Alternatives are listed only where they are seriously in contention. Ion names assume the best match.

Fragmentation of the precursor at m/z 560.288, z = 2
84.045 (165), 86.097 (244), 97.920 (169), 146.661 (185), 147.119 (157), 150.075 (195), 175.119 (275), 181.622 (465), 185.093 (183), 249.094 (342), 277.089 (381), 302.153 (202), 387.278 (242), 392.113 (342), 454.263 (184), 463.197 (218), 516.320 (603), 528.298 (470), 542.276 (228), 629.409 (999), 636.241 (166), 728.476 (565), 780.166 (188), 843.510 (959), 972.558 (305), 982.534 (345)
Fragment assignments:
ion	m/z
imm E-H2O	84.05
imm L/I	86.10
y1	175.12
a2	249.09
b2	277.09
y3	387.28
b3	392.11
y4	516.32
p-CH4SO^2+	528.30
y5	629.41
y6	728.48
y7	843.51
y8	972.56
Call: M[+15.9949]EDVLEVLR - 0.99
PTMs: oxidation on M1 | Monoisotopic mass: 1118.5642 Da | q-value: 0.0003 | Observed mass: 1118.561 Da | Order not fixed by the main ion series: V7-L8

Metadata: organism=Arabidopsis thaliana. The sample: genotype: DCS2 overexpression (YFP tag); treatment: immunoprecipitation bait DCS2 (YFP tag). The protease here was trypsin. Fragmentation was carried out by HCD, with Orbitrap Fusion as the instrument.